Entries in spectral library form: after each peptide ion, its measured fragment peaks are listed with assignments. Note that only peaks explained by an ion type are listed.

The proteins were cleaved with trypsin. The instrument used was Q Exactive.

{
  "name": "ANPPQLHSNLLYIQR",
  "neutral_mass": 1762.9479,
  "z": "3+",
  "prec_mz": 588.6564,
  "data": [[101.071,316,"Imm-Q"],[110.072,322,"Imm-H"],[136.076,458,"Imm-Y"],[158.092,91,"a2"],[169.061,341,"b2-17"],[175.119,526,"y1"],[186.087,467,"b2"],[286.149,67,"y2-17"],[303.176,70,"y2"],[339.201,96,"internal-PQL"],[416.261,184,"y3"],[436.257,72,"internal-PPQL"],[491.219,131,"b5-17"],[573.311,83,"internal-PPQLH"],[579.319,999,"y4"],[692.404,359,"y5"],[741.415,532,"y12(2+)"],[781.430,72,"y13-17(2+)"],[789.942,822,"y13(2+)"],[805.493,81,"y6"],[919.533,101,"y7"],[1006.560,253,"y8"],[1143.617,293,"y9"]]
}
Confidence: 0.99